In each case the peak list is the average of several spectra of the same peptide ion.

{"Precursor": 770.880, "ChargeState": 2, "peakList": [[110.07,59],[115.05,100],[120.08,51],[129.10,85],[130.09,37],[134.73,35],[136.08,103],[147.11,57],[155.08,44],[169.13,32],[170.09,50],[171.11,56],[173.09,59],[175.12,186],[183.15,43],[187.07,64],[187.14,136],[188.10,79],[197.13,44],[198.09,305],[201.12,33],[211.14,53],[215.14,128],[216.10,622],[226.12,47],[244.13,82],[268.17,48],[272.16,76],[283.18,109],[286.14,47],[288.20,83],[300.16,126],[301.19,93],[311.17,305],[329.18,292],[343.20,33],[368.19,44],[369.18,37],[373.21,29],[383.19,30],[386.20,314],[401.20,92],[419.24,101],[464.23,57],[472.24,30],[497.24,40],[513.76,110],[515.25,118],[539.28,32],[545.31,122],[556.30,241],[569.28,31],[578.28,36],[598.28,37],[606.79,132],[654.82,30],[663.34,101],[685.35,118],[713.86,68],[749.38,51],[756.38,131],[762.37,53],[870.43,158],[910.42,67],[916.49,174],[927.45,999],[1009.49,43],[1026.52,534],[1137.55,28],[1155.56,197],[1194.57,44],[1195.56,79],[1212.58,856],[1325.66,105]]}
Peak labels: 110.07 Imm-H | 115.05 b1 | 171.11 internal LG | 175.12 y1 | 187.07 internal GE | 187.14 internal TL-CO | 188.10 a2 | 197.13 internal TL-H2O | 198.09 b2-H2O | 215.14 internal TL | 216.10 b2 | 272.16 internal TLG | 286.14 internal GEV | 288.20 y2 | 300.16 internal LGE | 301.19 a3 | 311.17 b3-H2O | 329.18 b3 | 368.19 b4-H2O | 386.20 b4 | 401.20 internal TLGE | 419.24 y3 | 464.23 y8^2 | 497.24 b5-H2O | 513.76 y9^2 | 515.25 b5 | 539.28 y4-NH3 | 556.30 y4 | 569.28 y10-H2O^2 | 578.28 y10^2 | 598.28 y11-NH3^2 | 606.79 y11^2 | 654.82 y12-NH3^2 | 663.34 y12^2 | 685.35 y5 | 713.86 y13^2 | 756.38 y6 | 762.37 precursor-NH3^2 | 870.43 y7 | 910.42 y8-NH3 | 927.45 y8 | 1009.49 y9-NH3 | 1026.52 y9 | 1137.55 y10-H2O | 1155.56 y10 | 1194.57 y11-H2O | 1195.56 y11-NH3 | 1212.58 y11 | 1325.66 y12
Rank 1: (carb)-ATLGEVGNAEHMLR - 0.99
PTMs: carbamylation on the N-terminus
Matched intensity: 84%
Bond coverage: 13 of 13
Protein: Large ribosomal subunit protein uL2 (rplB, P60422)

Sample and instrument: Organism: Escherichia coli. Fragmentation = HCD.